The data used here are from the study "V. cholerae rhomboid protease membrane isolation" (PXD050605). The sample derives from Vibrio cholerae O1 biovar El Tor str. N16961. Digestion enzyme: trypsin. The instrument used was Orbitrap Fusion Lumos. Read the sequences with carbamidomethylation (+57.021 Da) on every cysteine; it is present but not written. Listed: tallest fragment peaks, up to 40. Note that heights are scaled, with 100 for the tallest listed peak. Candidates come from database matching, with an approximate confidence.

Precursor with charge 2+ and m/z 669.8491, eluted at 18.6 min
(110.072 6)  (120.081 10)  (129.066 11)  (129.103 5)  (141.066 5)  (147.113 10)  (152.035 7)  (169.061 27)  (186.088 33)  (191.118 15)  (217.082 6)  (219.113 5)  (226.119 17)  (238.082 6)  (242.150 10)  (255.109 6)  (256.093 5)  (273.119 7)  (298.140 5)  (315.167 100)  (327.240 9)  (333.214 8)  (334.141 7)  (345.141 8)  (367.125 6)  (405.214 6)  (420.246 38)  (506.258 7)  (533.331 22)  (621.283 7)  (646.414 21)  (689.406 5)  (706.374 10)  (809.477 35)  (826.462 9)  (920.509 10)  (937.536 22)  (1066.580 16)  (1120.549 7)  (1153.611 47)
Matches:
1) GQSEQYLISSVK 0.99
PTMs: none; Elemental formula: C58H95N15O21; Monoisotopic mass: 1337.6827 Da; Cleavages seen: 9 of 11; Protein: Cytochrome c554 (VC_2241, Q9KPX1); Position in protein: 58-69; Observed mass: 1337.684 Da; Order taken from the database: G1-Q2, S10-V11
Ion assignments: 147.11 y1 | 333.21 y3 | 420.25 y4 | 533.33 y5 | 646.41 y6 | 809.48 y7 | 937.54 y8 | 1066.58 y9 | 1153.61 y10 | 186.09 b2 | 273.12 b3 | 129.10 y1-H2O | 920.51 y8-NH3 | 169.06 b2-NH3 | 255.11 b3-H2O | 256.09 b3-NH3 | 217.08 SE internal | 345.14 QSE internal | 405.21 QYL internal
Apparently also in the isolation window: AFDADITVTSNGK, 2+, precursor 669.83. Ions: 219.11 b2 | 334.14 b3 | 506.26 y5 | 706.37 y7 | 1120.55 y11